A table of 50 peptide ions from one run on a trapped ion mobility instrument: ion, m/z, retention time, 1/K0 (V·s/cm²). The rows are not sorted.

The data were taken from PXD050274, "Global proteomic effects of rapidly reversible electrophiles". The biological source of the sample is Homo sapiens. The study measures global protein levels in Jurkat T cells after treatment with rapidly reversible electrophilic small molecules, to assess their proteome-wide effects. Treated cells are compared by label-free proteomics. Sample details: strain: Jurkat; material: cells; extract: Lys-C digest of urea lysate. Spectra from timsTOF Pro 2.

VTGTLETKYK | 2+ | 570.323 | 18.3 min | 0.920
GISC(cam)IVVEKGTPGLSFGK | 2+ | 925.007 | 33.9 min | 1.193
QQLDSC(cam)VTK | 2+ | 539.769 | 18.3 min | 0.874
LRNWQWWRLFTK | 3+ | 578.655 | 40.7 min | 0.828
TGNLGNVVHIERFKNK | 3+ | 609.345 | 24.7 min | 0.873
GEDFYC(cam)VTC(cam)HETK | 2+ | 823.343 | 24.6 min | 1.034
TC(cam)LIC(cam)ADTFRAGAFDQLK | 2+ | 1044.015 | 37.3 min | 1.240
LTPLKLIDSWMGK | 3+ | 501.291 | 44.9 min | 0.811
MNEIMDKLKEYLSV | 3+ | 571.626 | 45.9 min | 0.829
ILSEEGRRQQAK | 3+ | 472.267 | 12.6 min | 0.741
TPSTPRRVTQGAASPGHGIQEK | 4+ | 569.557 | 16.7 min | 0.853
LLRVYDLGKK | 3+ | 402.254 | 24.7 min | 0.715
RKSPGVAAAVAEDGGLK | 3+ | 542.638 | 13.5 min | 0.862
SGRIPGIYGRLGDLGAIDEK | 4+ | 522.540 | 33.9 min | 0.846
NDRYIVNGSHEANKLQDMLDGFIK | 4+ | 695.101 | 39.3 min | 0.935
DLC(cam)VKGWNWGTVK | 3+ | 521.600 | 35.9 min | 0.774
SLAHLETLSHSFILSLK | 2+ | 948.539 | 40.2 min | 1.225
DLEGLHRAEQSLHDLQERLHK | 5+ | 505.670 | 35.0 min | 0.835
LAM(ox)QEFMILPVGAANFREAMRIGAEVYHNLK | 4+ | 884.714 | 50.1 min | 1.122
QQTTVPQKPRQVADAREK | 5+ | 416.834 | 15.7 min | 0.746
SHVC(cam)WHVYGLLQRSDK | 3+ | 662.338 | 28.8 min | 0.915
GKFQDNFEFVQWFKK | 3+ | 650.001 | 39.3 min | 0.890
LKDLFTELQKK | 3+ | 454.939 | 29.2 min | 0.759
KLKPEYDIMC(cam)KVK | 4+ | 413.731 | 23.5 min | 0.743
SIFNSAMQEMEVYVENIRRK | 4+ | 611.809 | 47.2 min | 0.816
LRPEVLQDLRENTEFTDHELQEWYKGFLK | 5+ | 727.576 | 45.0 min | 0.942
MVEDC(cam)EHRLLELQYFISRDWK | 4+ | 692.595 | 42.6 min | 0.927
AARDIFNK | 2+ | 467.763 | 19.7 min | 0.816
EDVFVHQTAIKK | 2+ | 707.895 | 21.1 min | 1.002
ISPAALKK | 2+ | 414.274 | 17.5 min | 0.771
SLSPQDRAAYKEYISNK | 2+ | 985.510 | 24.0 min | 1.143
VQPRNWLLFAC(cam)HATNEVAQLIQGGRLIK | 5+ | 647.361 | 49.6 min | 0.952
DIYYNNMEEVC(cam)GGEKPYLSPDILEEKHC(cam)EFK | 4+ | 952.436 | 36.2 min | 1.155
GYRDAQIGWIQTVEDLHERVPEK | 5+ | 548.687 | 36.7 min | 0.843
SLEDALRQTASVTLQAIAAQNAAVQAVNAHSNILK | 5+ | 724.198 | 53.1 min | 0.942
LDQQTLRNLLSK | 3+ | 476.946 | 34.2 min | 0.778
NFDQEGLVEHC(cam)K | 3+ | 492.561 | 23.4 min | 0.818
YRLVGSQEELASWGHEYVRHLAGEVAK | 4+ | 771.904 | 37.2 min | 0.985
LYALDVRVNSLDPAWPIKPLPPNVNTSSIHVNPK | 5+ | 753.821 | 40.5 min | 1.046
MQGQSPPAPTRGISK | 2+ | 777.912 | 18.9 min | 1.025
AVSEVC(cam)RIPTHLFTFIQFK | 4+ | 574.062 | 42.1 min | 0.807
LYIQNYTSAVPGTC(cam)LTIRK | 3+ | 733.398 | 34.9 min | 1.009
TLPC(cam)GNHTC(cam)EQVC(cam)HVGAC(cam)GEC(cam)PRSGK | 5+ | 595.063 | 19.4 min | 0.882
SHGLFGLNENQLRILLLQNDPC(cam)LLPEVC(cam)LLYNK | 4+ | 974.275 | 50.9 min | 0.977
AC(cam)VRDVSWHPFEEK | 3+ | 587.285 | 27.5 min | 0.890
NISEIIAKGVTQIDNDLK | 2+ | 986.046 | 45.3 min | 1.264
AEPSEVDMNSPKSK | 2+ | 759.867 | 17.9 min | 1.004
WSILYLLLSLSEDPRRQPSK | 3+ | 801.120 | 53.7 min | 0.973
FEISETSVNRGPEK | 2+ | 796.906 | 24.4 min | 1.044
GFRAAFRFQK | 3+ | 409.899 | 25.2 min | 0.728